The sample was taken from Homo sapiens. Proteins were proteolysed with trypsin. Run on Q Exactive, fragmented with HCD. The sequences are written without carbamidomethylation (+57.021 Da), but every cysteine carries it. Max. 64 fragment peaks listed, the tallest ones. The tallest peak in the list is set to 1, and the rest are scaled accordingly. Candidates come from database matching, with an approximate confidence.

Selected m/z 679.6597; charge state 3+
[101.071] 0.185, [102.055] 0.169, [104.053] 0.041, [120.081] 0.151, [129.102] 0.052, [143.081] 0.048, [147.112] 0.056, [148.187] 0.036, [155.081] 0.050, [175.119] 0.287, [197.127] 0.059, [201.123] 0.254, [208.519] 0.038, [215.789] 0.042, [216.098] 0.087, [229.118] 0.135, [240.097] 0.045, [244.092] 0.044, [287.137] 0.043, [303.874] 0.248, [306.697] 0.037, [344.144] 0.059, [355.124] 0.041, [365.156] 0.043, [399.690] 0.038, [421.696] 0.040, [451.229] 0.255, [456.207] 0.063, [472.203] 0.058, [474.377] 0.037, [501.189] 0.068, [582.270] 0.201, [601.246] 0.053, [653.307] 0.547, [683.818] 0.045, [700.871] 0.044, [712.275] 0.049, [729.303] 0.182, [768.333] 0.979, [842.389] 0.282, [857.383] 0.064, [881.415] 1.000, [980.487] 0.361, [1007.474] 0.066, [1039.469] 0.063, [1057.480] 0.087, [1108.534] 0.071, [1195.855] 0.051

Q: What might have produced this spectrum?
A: {"N[Deamidated]LDQEQLSQVLDAMFER": "98%"}

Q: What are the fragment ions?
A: 101.071 -> immonium Q; 102.055 -> immonium E; 104.053 -> immonium M; 120.081 -> immonium F; 175.119 -> y1; 201.123 -> a2; 216.098 -> SQ internal; 229.118 -> b2; 244.092 -> DQ internal; 287.137 -> y2-NH3; 344.144 -> b3; 451.229 -> y3; 472.203 -> b4; 582.270 -> y4; 601.246 -> b5; 653.307 -> y5; 712.275 -> b6-NH3; 729.303 -> b6; 768.333 -> y6; 842.389 -> b7; 881.415 -> y7; 980.487 -> y8; 1039.469 -> b9-H2O; 1057.480 -> b9; 1108.534 -> y9

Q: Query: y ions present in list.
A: y1, y3, y4, y5, y6, y7, y8 and y9.

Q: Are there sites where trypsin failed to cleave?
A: Count: 0.

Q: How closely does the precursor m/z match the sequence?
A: The m/z calculates to 679.6580, so the error is +2.6 ppm.

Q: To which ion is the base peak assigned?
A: What appears at m/z 881.415 is y7, namely the last 7 residues (LDAMFER), charge 1+.